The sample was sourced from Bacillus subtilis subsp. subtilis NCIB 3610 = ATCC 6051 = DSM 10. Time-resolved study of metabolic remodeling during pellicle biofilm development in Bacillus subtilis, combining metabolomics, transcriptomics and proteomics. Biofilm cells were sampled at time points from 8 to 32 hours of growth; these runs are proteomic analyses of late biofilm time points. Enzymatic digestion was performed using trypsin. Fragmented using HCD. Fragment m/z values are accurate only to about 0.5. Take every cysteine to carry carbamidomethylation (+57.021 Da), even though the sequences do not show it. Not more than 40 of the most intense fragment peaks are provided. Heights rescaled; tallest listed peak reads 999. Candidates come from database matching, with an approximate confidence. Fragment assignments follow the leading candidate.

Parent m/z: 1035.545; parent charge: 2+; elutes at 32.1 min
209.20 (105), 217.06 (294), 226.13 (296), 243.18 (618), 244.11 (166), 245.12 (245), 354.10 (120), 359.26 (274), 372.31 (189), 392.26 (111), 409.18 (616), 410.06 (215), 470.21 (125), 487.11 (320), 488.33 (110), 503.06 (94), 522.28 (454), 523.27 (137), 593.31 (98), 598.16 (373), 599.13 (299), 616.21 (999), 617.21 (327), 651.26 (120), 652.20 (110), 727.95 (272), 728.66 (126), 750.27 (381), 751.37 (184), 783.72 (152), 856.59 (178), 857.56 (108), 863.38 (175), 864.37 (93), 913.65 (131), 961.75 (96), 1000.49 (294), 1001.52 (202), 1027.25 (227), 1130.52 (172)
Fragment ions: 409.18 (y3 +PHR) | 522.28 (y4 +L) | 651.26 (y5 +E) | 750.27 (y6 +V) | 863.38 (y7 +I) | 1000.49 (y8 +H) | 727.95 (y12 2+) | 856.59 (y14 2+ +KE) | 913.65 (y15 2+ +N) | 245.12 (b2 +LM) | 359.26 (b3 +N) | 487.11 (b4 +K) | 616.21 (b5 +E) | 470.21 (b4-NH3) | 598.16 (b5-H2O) | 217.06 (a2) | 410.06 (y3 13C) | 523.27 (y4 13C) | 617.21 (b5 13C) | 751.37 (y6 13C) | 864.37 (y7 13C) | 1001.52 (y8 13C)
Putative peptide: LMNKEPVEEHIVELPHR (confidence 99%)
Modifications: none | Elemental formula: C91H148N26O27S | Calculated mass: 2069.0728 Da | Backbone bonds with an ion: 10 of 16 | From protein: Catabolite control protein A (ccpA, P25144) | Protein positions: 309-325 | Organism: Bacillus subtilis | Measured neutral mass: 2069.075 Da | Stretches of unproven order: L1-M2, P6-E9, P15-R17